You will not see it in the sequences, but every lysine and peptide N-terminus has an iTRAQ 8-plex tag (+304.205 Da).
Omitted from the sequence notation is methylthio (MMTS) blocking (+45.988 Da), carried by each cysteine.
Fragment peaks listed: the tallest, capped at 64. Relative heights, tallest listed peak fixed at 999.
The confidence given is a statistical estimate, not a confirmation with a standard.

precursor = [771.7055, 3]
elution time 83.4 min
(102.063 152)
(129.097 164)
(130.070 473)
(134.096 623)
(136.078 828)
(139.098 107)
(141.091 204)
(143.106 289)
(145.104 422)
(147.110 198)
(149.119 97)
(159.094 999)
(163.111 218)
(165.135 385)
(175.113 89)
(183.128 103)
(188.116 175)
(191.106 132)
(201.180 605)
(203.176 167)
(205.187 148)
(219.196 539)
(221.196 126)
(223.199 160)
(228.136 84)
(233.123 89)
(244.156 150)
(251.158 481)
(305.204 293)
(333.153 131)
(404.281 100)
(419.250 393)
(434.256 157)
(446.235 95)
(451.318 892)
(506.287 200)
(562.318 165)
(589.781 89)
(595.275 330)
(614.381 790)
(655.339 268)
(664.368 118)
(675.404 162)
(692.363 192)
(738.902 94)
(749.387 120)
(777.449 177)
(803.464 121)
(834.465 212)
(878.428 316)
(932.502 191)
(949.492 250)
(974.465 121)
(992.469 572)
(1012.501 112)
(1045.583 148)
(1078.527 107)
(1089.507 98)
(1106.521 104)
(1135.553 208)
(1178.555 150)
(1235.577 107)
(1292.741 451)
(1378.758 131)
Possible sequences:
- NSWGENWGEDGYYK	99%
Backbone bonds with an ion: 13 of 13
Protein match: Cysteine proteinase (LLUT_LOCUS23427, A0AAV1XMI4)
Location: 325-338
Measured neutral mass: 2312.095 Da
Fragment assignments: immonium Y 136.078; immonium W 159.094; b1 419.250; y1 451.318; b2 506.287; y2 614.381; a3 664.368; b3 692.363; b4 749.387; y3 777.449; y4 834.465; b5 878.428; y5 949.492; b6-H2O 974.465; b6 992.469; y6 1078.527; y7 1135.553; b7 1178.555; b8 1235.577

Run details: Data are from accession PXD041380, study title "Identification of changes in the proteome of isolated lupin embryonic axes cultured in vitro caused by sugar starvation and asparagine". The study's record names Lupinus albus and Lupinus mutabilis. The sample: material: embryonic axes; time: 96 h in vitro culture; medium: Heller medium. Digestion: trypsin. Recorded on Q Exactive.